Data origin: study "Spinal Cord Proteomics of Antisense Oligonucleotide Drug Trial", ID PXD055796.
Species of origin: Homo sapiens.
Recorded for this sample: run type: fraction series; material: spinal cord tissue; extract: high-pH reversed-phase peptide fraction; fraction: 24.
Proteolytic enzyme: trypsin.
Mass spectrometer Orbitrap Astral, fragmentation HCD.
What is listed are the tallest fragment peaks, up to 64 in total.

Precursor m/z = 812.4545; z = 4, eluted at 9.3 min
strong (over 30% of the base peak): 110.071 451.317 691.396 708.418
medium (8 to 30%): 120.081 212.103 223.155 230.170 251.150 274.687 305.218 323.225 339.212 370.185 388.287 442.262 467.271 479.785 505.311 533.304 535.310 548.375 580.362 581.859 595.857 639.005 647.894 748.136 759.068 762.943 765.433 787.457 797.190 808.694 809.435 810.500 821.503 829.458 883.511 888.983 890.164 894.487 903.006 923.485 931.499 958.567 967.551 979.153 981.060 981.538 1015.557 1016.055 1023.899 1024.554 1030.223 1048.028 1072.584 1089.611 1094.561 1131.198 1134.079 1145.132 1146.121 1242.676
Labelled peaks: [(110.071, "imm. H"), (451.317, "y1"), (708.418, "y3"), (691.396, "y3-NH3"), (829.458, "b12²⁺"), (580.362, "y2"), (1016.055, "b16-NH3²⁺"), (533.304, "b2"), (821.503, "y4"), (479.785, "y5²⁺"), (1024.554, "b16²⁺"), (1145.132, "b18²⁺"), (958.567, "y5"), (595.857, "b8²⁺"), (981.060, "b15²⁺"), (883.511, "b5"), (931.499, "b14²⁺"), (765.433, "b11²⁺"), (1015.557, "b16-H2O²⁺"), (251.150, "int HL"), (120.081, "imm. F"), (223.155, "int HL-CO"), (809.435, "b19³⁺"), (894.487, "b13-NH3²⁺"), (1072.584, "b17-NH3²⁺"), (442.262, "b5²⁺"), (535.310, "y6-NH3²⁺"), (903.006, "b13²⁺"), (505.311, "a2"), (212.103, "int PN")]
Hits:
1. [+304.2071]-PMPPRPPLPNQQFGVSLQHLQEK[+304.2071] [99%]
PTMs: a TMTpro tag on the N-terminus and a TMTpro tag on K23; Calculated monoisotopic mass: 3245.7993 Da; Share of listed intensity explained: 57%; Cleavages seen: 14 of 22; Source protein: Rho GTPase-activating protein 1 (ARHGAP1, Q07960); Location: 230-252; Species: Homo sapiens